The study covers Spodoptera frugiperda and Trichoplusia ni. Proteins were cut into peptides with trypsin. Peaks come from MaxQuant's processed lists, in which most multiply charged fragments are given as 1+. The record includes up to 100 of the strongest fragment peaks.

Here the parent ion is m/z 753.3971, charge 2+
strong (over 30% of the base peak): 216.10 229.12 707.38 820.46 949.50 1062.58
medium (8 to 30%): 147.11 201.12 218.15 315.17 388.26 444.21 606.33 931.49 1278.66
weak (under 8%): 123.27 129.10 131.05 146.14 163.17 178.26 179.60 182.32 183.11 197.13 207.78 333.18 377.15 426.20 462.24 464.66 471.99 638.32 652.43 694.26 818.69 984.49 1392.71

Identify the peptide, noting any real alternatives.
LDSQLELTW[Dioxidation]GLAK
Certainty: 90%
Next best: none in contention

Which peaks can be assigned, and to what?
- y8, 949.50
- y9, 1062.58
- y7, 820.46
- y6, 707.38
- b2, 229.12
- internal-SQ, 216.10
- y2, 218.15
- a2, 201.12
- y8-H2O, 931.49
- y5, 606.33
- b4, 444.21
- y1, 147.11
- y4, 388.26
- y1-H2O, 129.10
- b4-H2O, 426.20
- y12, 1392.71
- internal-TW[Dioxidation]G, 377.15

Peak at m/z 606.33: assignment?
That peak, m/z 606.33, is y5: the last 5 residues (WGLAK), charge 1+.

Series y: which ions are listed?
y1, y2, y4, y5, y6, y7, y8, y9 and y12.

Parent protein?
oligopeptidase A (LOC113498031, A0A7E5VZF6, Trichoplusia ni), residues 99 to 111.